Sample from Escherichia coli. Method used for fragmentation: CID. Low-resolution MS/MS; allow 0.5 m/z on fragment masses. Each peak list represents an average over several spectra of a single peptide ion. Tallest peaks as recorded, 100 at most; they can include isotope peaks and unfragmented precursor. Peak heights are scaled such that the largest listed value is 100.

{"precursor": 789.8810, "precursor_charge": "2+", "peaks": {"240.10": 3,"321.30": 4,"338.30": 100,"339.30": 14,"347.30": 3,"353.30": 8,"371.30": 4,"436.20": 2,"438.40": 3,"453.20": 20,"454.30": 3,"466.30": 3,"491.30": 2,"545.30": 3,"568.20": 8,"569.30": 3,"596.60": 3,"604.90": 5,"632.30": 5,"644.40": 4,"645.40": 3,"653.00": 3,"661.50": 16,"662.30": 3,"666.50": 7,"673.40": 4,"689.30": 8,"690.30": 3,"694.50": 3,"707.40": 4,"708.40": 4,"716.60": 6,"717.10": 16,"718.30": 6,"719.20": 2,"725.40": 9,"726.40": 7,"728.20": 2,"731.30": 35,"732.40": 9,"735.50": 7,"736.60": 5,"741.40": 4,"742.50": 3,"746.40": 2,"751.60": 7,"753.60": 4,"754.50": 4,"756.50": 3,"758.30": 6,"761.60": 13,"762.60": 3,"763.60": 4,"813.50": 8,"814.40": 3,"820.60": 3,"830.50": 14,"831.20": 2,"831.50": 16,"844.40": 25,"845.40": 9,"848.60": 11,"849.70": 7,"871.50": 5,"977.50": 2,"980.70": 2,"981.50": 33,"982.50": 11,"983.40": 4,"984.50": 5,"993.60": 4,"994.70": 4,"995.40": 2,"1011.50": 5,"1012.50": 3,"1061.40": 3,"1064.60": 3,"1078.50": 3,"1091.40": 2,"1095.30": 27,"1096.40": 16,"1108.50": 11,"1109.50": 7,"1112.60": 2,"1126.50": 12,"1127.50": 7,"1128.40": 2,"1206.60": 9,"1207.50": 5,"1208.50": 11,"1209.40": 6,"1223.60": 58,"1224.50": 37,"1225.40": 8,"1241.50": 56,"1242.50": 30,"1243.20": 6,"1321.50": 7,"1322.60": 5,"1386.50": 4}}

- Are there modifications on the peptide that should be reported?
  No modifications to list.

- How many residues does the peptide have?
  12 residues long.

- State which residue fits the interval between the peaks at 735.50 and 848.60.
  Here the gap is 113.10, a match for leucine or isoleucine (L/I) with its residue mass of 113.08.

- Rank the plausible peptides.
  EQLLNHLYDDYR [secure, 99%]

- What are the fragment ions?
    240.10 b2-H2O
  338.30 y2
  353.30 b3-H2O
  371.30 b3
  436.20 y3-NH3
  453.20 y3
  454.30 y3 M+1
  466.30 b4-H2O
  568.20 y4
  569.30 y4 M+1
  661.50 y10++
  725.40 y11++
  731.30 y5
  732.40 y5 M+1
  735.50 b6
  830.50 b7-H2O
  831.50 b7-NH3
  844.40 y6
  845.40 y6 M+1
  848.60 b7
  849.70 b7 M+1
  981.50 y7
  982.50 y7 M+1
  993.60 b8-H2O
  1011.50 b8
  1012.50 b8 M+1
  1078.50 y8-NH3
  1095.30 y8
  1096.40 y8 M+1
  1108.50 b9-H2O
  1126.50 b9
  1127.50 b9 M+1
  1208.50 y9
  1209.40 y9 M+1
  1223.60 b10-H2O
  1224.50 b10-H2O M+1
  1241.50 b10
  1242.50 b10 M+1

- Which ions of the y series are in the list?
  y2, y3, y4, y5, y6, y7, y8, y9, y10 and y11.

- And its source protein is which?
  Transcriptional regulatory protein BaeR (baeR, P69228), residues 183 to 194.

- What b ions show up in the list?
  b3, b6, b7, b8, b9 and b10.

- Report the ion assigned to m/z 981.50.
  m/z: 981.50 | Ion: y7 | Description: the last 7 residues (HLYDDYR), charge 1+